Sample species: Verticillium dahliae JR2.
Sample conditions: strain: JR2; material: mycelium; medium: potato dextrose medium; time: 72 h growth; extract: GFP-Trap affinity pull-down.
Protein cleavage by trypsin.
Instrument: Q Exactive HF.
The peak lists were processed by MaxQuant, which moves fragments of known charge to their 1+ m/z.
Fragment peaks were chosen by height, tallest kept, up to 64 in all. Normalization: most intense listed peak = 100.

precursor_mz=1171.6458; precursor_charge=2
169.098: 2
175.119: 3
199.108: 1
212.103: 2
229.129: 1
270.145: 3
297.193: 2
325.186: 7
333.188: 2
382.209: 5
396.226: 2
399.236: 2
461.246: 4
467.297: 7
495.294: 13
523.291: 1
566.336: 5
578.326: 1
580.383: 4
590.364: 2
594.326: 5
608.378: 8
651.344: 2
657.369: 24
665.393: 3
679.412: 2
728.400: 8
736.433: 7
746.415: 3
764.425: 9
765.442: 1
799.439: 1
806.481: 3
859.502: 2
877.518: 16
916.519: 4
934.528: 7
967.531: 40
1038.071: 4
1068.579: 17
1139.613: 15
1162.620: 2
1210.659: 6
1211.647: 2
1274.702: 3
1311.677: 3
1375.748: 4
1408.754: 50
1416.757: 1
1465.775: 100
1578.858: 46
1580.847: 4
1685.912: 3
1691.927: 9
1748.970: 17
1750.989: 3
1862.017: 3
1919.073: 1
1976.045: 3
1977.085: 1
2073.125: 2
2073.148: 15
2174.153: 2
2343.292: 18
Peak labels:
ion	m/z
y(17)	1465.78
y(16)	1408.75
y(18)	1578.86
y(11)	967.53
y(7)	657.37
y(12)	1068.58
y(20)	1748.97
b(10)	877.52
y(13)	1139.61
y(24)	2073.15
internal PGGLGL	495.29
b(9)	764.43
y(19)	1691.93
y(8)	728.40
b(11)	934.53
internal PGGL	325.19
a(9)	736.43
y(14)	1210.66
b(7)	594.33
internal PGGLG	382.21
y(5)	461.25
b(16)	1375.75
b(11)-H2O	916.52
y(21)	1862.02
b(9)-H2O	746.42
b(15)	1274.70
y(1)	175.12
b(3)	270.15
b(20)	1685.91
y(15)	1311.68
internal PGG	212.10
b(10)-H2O	859.50
internal PVGAA	396.23
b(8)	651.34
y(25)	2174.15
y(3)	333.19
p-H2O²⁺	1162.62
b(2)	169.10
internal PTPGGL	523.29
internal PT	199.11
y(22)	1919.07
y(9)	799.44
Candidate peptides: {"APTPGGLGLLGPTAATPAAAPVGAASR": 0.99}
Modifications: none
Monoisotopic mass: 2341.2754 Da
Mass error: +0.7 ppm
Explained intensity: 85%
Backbone bonds with an ion: 20 of 26
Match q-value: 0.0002